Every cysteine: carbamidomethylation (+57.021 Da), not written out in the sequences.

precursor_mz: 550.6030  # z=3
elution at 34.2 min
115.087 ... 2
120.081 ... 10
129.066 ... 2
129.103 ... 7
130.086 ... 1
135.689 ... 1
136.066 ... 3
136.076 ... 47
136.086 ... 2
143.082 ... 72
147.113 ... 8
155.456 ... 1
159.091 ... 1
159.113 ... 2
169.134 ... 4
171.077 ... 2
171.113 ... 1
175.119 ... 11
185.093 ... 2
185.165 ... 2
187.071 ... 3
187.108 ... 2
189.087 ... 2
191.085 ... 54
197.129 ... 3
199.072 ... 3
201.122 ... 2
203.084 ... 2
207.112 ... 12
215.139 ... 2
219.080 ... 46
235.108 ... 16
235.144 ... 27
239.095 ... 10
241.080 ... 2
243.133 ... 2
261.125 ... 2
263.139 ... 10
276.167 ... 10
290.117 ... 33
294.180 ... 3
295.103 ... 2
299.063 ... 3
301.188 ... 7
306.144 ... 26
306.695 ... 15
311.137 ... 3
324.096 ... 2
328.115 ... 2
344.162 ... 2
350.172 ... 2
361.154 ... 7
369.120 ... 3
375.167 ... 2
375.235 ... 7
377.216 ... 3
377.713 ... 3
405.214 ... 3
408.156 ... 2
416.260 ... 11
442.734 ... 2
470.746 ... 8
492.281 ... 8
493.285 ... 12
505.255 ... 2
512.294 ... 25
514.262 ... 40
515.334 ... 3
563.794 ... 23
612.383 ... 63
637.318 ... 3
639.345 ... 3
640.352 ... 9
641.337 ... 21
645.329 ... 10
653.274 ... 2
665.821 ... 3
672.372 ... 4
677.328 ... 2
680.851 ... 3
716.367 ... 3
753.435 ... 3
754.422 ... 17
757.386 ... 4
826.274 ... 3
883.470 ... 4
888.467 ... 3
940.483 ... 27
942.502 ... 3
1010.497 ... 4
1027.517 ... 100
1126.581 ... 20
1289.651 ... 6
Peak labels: 175.12 -> y1 | 276.17 -> y2 | 375.24 -> y3 | 512.29 -> y4 | 641.34 -> y5 | 754.42 -> y6 | 377.71 -> y6^2 | 883.47 -> y7 | 940.48 -> y8 | 470.75 -> y8^2 | 1027.52 -> y9 | 514.26 -> y9^2 | 1126.58 -> y10 | 563.79 -> y10^2 | 1289.65 -> y11 | 645.33 -> y11^2 | 680.85 -> y12^2 | 716.37 -> y13^2 | 219.08 -> b2 | 290.12 -> b3 | 361.15 -> b4 | 1010.50 -> y9-NH3 | 505.26 -> y9-H2O^2 | 191.09 -> a2 | 115.09 -> int(AA-CO) | 143.08 -> int(AA) | 159.11 -> int(VS-CO) | 187.07 -> int(GE) | 187.11 -> int(VS) | 201.12 -> int(VT) | 203.08 -> int(MA) | 207.11 -> int(AY-CO) | 215.14 -> int(EL-CO) | 235.11 -> int(AY) | 235.14 -> int(YV-CO) | 243.13 -> int(EL) | 263.14 -> int(YV) | 306.14 -> int(AAY) | 350.17 -> int(YVS) | 405.21 -> int(AAYV) | 136.08 -> Y immonium
Likeliest peptide: SMAAYVSGELEHVTR
Match probability: 99%
Other possibilities: none close
Modified residues: none; Formula: C70H112N20O24S; Calculated mass: 1648.7879 Da; Precursor mass error: -0.4 ppm; Matched intensity: 74%; Backbone bonds with an ion: 13 of 14; Protein match: ATP-dependent 6-phosphofructokinase, liver type (PFKL, P17858); Observed mass: 1648.787 Da; Stretches of unproven order: S1-M2

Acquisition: The sample material stems from Homo sapiens. Fragmentation method: HCD.